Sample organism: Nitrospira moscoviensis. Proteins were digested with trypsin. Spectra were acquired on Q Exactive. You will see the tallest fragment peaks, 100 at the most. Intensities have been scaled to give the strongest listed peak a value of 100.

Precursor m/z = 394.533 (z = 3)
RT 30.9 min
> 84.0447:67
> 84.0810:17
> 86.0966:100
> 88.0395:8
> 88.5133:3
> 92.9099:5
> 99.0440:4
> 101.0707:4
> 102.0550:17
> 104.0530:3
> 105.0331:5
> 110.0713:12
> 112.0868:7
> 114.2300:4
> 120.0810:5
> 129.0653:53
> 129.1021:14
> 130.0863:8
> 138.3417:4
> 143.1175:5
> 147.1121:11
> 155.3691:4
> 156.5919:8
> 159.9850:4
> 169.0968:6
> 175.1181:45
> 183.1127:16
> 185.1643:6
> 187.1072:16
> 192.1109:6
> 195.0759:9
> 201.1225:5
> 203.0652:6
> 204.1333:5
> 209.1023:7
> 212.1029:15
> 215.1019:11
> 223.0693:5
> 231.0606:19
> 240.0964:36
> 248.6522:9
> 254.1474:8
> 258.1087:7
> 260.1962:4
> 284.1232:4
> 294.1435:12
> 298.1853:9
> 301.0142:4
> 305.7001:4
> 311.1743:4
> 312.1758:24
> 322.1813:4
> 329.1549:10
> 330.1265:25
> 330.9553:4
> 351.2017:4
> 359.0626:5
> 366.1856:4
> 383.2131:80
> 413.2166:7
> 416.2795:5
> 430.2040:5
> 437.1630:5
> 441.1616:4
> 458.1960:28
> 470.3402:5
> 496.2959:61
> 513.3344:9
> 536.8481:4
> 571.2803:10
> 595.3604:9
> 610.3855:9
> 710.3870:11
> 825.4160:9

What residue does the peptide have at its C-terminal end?
Arginine, symbol R.

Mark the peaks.
* 84.0447 = immonium E-H2O
* 86.0966 = immonium L/I
* 88.0395 = immonium D
* 101.0707 = immonium Q
* 102.0550 = a1
* 110.0713 = immonium H
* 112.0868 = immonium R-NH3
* 156.5919 = y2 2+
* 175.1181 = y1
* 187.1072 = internal VD-CO
* 192.1109 = y3 2+
* 203.0652 = internal DD-CO
* 209.1023 = internal AH
* 215.1019 = internal VD
* 231.0606 = internal DD
* 240.0964 = b2-H2O
* 248.6522 = y4 2+
* 258.1087 = b2
* 298.1853 = y5 2+
* 312.1758 = y2
* 330.1265 = internal VDD
* 366.1856 = y3-NH3
* 383.2131 = y3
* 413.2166 = y7 2+
* 496.2959 = y4
* 595.3604 = y5
* 710.3870 = y6
* 825.4160 = y7

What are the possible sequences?
#1 EQVDDVLAHR 0.99

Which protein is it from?
Alanine racemase (alr, A0A0K2GBC5), residues 93 to 102.

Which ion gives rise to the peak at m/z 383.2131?
What appears at m/z 383.2131 is y3, namely the last 3 residues (AHR), charge 1+.